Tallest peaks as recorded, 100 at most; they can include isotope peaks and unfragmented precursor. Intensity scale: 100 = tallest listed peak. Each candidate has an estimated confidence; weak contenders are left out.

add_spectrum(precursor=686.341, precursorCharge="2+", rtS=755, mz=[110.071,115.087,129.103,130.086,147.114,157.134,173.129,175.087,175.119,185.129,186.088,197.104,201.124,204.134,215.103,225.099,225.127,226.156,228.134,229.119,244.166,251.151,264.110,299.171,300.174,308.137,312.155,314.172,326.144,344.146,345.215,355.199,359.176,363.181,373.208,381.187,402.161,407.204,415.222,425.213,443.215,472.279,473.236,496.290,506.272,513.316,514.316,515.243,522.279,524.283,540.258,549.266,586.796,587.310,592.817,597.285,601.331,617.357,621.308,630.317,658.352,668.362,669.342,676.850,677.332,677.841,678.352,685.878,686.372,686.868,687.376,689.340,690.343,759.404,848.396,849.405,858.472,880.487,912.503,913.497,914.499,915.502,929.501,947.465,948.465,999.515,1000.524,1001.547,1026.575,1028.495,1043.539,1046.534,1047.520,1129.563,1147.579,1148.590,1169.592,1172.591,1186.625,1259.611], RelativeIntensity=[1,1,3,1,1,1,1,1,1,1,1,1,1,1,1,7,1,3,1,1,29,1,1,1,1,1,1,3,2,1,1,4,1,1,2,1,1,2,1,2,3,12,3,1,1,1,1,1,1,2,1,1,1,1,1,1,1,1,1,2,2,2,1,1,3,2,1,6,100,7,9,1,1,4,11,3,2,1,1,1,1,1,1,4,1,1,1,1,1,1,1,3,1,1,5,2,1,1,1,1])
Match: SHTVVPTGTEGMR (99%)
Molecular formula: C56H94N18O20S
Share of listed intensity explained: 20%
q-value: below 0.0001
Measured neutral mass: 1370.667 Da
Order not shown by the fragments: S1-H2, P6-E10, G11-M12
Identified fragments: 848.40 is y8, 225.10 is b2, 1147.58 is y11, 947.47 is y9, 355.20 is internal VPTG, 1046.53 is y10, 677.33 is precursor-H2O++, 849.41 is y8 isotope, 425.21 is b4, 407.20 is b4-H2O, 326.14 is b3, 1148.59 is y11 isotope, 524.28 is b5, 506.27 is b5-H2O, 308.14 is b3-H2O, 110.07 is immonium H, 175.12 is y1, 948.47 is y9 isotope, 1129.56 is y11-H2O, 363.18 is y3, 197.10 is a2, 496.29 is a5

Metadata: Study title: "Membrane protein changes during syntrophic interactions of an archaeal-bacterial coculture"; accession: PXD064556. Species in the dataset: Nitratidesulfovibrio vulgaris str. Hildenborough and Methanococcus maripaludis S2. The proteins were cleaved with trypsin. Fragment spectra were generated by HCD and measured on Orbitrap Exploris 480.